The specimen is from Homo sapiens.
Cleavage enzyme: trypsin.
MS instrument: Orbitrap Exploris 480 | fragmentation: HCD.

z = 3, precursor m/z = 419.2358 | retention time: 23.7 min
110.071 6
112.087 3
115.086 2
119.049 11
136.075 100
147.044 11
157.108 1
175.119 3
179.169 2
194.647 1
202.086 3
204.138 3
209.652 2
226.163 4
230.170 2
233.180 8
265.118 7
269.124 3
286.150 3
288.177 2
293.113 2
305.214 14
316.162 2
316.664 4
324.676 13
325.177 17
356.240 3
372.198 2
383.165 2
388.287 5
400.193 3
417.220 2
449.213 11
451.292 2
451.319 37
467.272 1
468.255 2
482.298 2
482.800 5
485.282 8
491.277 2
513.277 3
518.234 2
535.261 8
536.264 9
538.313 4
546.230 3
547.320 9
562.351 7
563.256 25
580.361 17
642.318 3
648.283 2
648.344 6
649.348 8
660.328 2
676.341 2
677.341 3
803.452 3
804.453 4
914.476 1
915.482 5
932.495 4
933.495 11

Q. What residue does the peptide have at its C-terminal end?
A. K, that is, lysine.

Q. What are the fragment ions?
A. imm. R-NH3 112.087 | imm. Y 136.075 | y1++ 226.163 | a2+ 265.118 | int(ER) 286.150 | b2+ 293.113 | tag ion 305.214 | int(ERN) 400.193 | b3+ 449.213 | y1+ 451.319 | y5++ 482.298 | int(ERNI) 513.277 | a4+ 535.261 | b4-NH3+ 546.230 | y2-H2O+ 562.351 | b4+ 563.256 | y2+ 580.361 | a5+ 648.344 | b5+ 676.341

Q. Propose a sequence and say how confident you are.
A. YERNIEK(tmtpro)
Certainty: 0.95

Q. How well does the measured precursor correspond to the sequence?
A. The m/z should be 419.2370 in theory, so the error is -3.0 ppm.

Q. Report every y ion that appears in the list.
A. y1, y2 and y5.